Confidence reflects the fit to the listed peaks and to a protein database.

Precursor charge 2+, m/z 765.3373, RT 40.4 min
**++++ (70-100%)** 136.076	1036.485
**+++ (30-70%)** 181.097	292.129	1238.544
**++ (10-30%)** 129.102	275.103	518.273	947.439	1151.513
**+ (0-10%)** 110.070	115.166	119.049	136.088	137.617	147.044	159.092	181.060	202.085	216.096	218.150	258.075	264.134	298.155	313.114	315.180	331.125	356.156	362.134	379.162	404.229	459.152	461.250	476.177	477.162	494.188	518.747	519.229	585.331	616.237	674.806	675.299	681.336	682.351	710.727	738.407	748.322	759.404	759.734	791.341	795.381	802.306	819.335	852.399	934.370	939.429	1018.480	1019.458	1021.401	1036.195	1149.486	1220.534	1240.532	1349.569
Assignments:
136.076 Imm-Y
159.092 Imm-W
216.096 QS internal
218.150 y2
264.134 a2
275.103 b2-NH3
292.129 b2
313.114 QSD-H2O internal
315.180 WK internal
331.125 QSD internal
356.156 PSGN internal
362.134 b3-NH3
379.162 b3
404.229 y3
461.250 y4
476.177 b4-H2O
477.162 b4-NH3
494.188 b4
518.273 y5
518.747 y10^2+
674.806 y13-H2O^2+
681.336 y6
795.381 y7
852.399 y8
939.429 y9
1018.480 y10-H2O
1019.458 y10-NH3
1036.485 y10
1151.513 y11
1220.534 y12-H2O
1238.544 y12
1349.569 y13-NH3
Sequences that fit:
  YQSDPSGNYGGWKA | 99%
Chemical formula: C68H92N18O23
Calculated mass: 1528.6583 Da
Mass error: +1.2 ppm
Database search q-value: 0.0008
From protein: Proteasome subunit alpha type-4 (PSMA4, P25789)
Protein positions: 148-161
Organism: Homo sapiens
Neutral mass: 1528.660 Da
Residues the ladder does not order: Y1-Q2, K13-A14

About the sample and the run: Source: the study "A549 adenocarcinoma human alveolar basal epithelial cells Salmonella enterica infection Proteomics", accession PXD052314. Organisms in this study: Escherichia coli and Homo sapiens. Protease treatment was omitted before the peptides were measured. Which instrument and fragmentation? Orbitrap Exploris 480 and HCD.